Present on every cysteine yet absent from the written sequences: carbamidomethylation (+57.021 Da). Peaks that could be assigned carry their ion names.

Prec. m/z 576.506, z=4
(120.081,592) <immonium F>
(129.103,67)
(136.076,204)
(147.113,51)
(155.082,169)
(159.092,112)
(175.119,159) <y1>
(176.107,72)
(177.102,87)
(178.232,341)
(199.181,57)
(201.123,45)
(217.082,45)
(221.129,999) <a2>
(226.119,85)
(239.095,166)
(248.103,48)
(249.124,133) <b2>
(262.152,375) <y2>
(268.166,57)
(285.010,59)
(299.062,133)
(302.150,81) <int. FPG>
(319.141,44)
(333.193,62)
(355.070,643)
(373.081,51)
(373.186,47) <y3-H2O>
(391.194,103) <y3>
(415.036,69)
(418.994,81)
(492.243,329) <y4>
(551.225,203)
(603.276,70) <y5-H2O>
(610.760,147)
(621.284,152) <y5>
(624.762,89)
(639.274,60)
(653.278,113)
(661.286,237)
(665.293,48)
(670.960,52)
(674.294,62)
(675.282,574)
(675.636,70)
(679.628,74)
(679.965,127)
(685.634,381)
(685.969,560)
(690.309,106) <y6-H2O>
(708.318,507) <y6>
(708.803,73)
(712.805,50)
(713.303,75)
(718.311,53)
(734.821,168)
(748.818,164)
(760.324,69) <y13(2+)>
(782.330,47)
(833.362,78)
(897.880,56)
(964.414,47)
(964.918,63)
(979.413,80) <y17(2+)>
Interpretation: TFPGFFSPMLGEFVSETESR, carrying a calcium ion in place of two protons (+37.947 Da) at an undetermined site [40%] or something else [60%]
Neutral mass: 2301.995 Da

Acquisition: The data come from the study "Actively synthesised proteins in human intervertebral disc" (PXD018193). This one is from Homo sapiens. Digest: trypsin. Which instrument and fragmentation? Orbitrap Fusion Lumos and HCD.